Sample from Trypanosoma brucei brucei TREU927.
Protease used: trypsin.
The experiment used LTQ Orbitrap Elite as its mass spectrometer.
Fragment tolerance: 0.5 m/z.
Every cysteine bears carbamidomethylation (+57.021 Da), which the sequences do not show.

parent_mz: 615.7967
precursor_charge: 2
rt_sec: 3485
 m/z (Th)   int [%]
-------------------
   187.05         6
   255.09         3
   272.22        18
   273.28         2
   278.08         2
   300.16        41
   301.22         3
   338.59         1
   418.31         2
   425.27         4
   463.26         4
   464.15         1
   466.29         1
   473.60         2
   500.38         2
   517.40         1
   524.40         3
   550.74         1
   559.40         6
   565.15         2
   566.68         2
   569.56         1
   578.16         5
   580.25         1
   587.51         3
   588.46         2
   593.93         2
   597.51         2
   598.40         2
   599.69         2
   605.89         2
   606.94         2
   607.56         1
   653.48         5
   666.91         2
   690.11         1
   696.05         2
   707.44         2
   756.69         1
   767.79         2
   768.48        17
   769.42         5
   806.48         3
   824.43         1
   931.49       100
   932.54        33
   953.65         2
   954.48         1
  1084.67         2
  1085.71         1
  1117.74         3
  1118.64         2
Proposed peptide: LWYDEVFMK
Estimated confidence: very strong, 99%
Elemental formula: C60H83N11O15S
Monoisotopic mass: 1229.5791 Da
Precursor error: -0.2 ppm
Explained intensity: 80%
What each peak is: a2 = 272.22 | b2 = 300.16 | y3 = 425.27 | b3 = 463.26 | b3 iso1 = 464.15 | y4 = 524.40 | y8²⁺ = 559.40 | b4 = 578.16 | y5 = 653.48 | y6 = 768.48 | y6 iso1 = 769.42 | b6 = 806.48 | y7 = 931.49 | y7 iso1 = 932.54 | b8 = 1084.67 | b8 iso1 = 1085.71 | y8 = 1117.74 | y8 iso1 = 1118.64